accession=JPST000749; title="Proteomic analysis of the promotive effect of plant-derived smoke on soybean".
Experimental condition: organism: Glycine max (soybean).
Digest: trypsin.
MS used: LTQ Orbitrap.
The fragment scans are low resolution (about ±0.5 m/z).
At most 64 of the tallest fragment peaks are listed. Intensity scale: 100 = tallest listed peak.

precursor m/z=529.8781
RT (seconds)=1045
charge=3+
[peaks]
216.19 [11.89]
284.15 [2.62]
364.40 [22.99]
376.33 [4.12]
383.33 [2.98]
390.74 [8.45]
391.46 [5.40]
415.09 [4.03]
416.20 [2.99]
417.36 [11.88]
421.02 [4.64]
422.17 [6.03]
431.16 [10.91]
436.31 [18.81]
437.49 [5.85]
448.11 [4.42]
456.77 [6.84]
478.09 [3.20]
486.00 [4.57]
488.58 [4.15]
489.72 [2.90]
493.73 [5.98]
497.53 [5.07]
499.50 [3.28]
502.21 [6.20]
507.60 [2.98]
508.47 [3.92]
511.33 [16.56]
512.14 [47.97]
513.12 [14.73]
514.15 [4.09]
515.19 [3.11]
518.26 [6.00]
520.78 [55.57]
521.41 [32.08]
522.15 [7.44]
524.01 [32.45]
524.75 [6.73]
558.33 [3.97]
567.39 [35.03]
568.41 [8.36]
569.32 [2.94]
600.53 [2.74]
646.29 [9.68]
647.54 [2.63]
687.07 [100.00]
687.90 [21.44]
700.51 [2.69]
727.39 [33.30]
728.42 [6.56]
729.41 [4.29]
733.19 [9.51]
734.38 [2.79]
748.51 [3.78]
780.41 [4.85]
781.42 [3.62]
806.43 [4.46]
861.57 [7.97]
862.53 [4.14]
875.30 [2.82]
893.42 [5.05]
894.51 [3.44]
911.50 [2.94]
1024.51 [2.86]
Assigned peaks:
436.31 y3+ +C[+57.0215]TR
567.39 y4+ +M
727.39 y5+ +C[+57.0215]
364.40 y5++
558.33 y8++ +C[+57.0215]DL
687.07 y10++ +PC[+57.0215]
216.19 b2+ +SK
748.51 b6+
861.57 b7+ +L
431.16 b7++
511.33 b8++ +C[+57.0215]
524.01 p-H2O+++
437.49 y3+ isotope
568.41 y4+ isotope
728.42 y5+ isotope
862.53 b7+ isotope
Assignment: SKPC[+57.0215]C[+57.0215]DLC[+57.0215]MC[+57.0215]TR
Probability: 0.99
Modifications: carbamidomethylation on C4, carbamidomethylation on C5, carbamidomethylation on C8 and carbamidomethylation on C10 | Formula: C59H102N20O21S5 | Share of listed intensity explained: 46% | Residues whose order the peaks leave open: S1-K2, P3-C4, C5-D6, C10-R12